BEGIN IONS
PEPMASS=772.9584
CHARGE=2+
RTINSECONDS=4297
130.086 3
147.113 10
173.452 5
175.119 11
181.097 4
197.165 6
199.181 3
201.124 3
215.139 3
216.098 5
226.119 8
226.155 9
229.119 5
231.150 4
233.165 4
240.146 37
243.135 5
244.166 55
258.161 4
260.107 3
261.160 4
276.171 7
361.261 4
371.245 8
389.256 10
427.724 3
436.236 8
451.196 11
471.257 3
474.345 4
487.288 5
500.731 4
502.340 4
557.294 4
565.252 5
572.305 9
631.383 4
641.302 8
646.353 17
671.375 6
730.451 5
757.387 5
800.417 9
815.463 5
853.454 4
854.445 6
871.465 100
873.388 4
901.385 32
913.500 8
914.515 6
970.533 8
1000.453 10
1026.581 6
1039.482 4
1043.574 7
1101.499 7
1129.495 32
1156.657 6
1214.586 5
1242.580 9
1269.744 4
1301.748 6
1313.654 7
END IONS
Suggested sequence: KFIIEVTNIKDPK (99%)
Intensity explained: 26% | Backbone bonds with an ion: 8 of 12 | Protein: Lipoprotein (HMPREF0397_1998, D5RFL3) | Location: 115-127 | Taxon: Fusobacterium nucleatum | Neutral mass: 1543.902 Da | Order not fixed by the main ion series: K1-F2, T7-I9, K10-D11
Fragment ions:
* 130.086 = y1-NH3
* 147.113 = y1
* 226.155 = y2-H2O
* 244.166 = y2
* 258.161 = b2-H2O
* 276.171 = b2
* 361.261 = a3
* 371.245 = b3-H2O
* 389.256 = b3
* 471.257 = int NIKD
* 474.345 = a4
* 487.288 = y4
* 502.340 = b4
* 631.383 = b5
* 730.451 = b6
* 815.463 = y7
* 1043.574 = y9
* 1156.657 = y10
* 1269.744 = y11
* 1301.748 = b11

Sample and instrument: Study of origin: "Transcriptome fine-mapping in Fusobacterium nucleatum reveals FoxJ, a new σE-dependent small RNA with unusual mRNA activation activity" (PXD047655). The sample was taken from Fusobacterium nucleatum subsp. nucleatum ATCC 23726. Sample details: strain: ATCC 23726; material: cells; genome: NZ_CP028109.1. Proteins were cut into peptides with trypsin. The instrument in this experiment was Orbitrap Fusion; ions were fragmented by HCD.